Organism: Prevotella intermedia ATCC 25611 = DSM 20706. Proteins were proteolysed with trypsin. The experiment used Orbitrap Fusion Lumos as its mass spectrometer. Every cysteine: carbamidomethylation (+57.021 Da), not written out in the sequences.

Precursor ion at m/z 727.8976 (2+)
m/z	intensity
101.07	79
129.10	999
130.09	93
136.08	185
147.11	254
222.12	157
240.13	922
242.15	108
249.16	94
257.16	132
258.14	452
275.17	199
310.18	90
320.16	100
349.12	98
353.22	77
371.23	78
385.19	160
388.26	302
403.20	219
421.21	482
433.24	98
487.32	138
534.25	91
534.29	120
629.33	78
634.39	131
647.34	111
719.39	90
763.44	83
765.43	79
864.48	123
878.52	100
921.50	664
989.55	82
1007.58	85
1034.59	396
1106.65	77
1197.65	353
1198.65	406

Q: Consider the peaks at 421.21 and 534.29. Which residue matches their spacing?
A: With a residue mass of 113.08, leucine or isoleucine (L/I) matches the gap of 113.08.

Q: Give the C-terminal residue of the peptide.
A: K = lysine.

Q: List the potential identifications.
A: EKYLGTEFVLQK
Match confidence: 99%

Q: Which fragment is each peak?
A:
147.11	y1
275.17	y2
388.26	y3
487.32	y4
634.39	y5
763.44	y6
864.48	y7
921.50	y8
1034.59	y9
1197.65	y10
258.14	b2
421.21	b3
534.29	b4
129.10	y1-H2O
130.09	y1-NH3
257.16	y2-H2O
371.23	y3-NH3
240.13	b2-H2O
403.20	b3-H2O
242.15	LQ internal
101.07	Imm-Q
136.08	Imm-Y
1198.65	y10 isotope